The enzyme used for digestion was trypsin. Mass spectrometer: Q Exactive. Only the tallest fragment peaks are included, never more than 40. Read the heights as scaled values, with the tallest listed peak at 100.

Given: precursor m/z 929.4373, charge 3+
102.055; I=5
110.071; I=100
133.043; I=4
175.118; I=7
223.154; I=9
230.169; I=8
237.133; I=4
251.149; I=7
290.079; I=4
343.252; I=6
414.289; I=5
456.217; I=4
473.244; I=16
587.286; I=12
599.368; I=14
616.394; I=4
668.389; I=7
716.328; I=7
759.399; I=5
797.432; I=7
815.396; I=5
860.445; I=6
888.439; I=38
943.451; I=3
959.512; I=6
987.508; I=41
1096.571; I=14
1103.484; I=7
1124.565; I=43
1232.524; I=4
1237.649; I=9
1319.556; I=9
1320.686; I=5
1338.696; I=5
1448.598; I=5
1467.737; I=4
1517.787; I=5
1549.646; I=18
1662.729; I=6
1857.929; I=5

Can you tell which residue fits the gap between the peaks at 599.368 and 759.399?
The step is 160.031; cysteine (C) with carbamidomethylation has residue mass 160.031 and matches it.

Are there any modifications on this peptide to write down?
Yes; a TMT 6/10/11-plex tag on the N-terminus, carbamidomethylation on C5 and carbamidomethylation on C14.

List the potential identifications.
[TMT6plex]-LAGQC[Carbamidomethyl]EVHITESEC[Carbamidomethyl]QVENPSNR
How sure: near certain, 99%

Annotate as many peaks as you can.
102.055  Imm-E
110.071  Imm-H
133.043  Imm-C(cam)
175.118  y(1)
223.154  internal-HI-28
230.169  whole tag
237.133  internal-VH
251.149  internal-HI
290.079  internal-C[Carbamidomethyl]E
343.252  b(1)
414.289  b(2)
456.217  y(4)-17
473.244  y(4)
587.286  y(5)
599.368  b(4)
716.328  y(6)
759.399  b(5)
815.396  y(7)
860.445  a(6)
888.439  b(6)
943.451  y(8)
959.512  a(7)
987.508  b(7)
1096.571  a(8)
1103.484  y(9)
1124.565  b(8)
1232.524  y(10)
1237.649  b(9)
1319.556  y(11)
1320.686  b(10)-18
1338.696  b(10)
1448.598  y(12)
1467.737  b(11)
1549.646  y(13)
1662.729  y(14)

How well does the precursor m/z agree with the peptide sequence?
m/z calculated: 929.4394. Resulting error: -2.2 ppm.

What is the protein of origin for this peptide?
Uncharacterized protein (NEMVEDRAFT_v1g241995, A7S0I9), residues 292 to 313.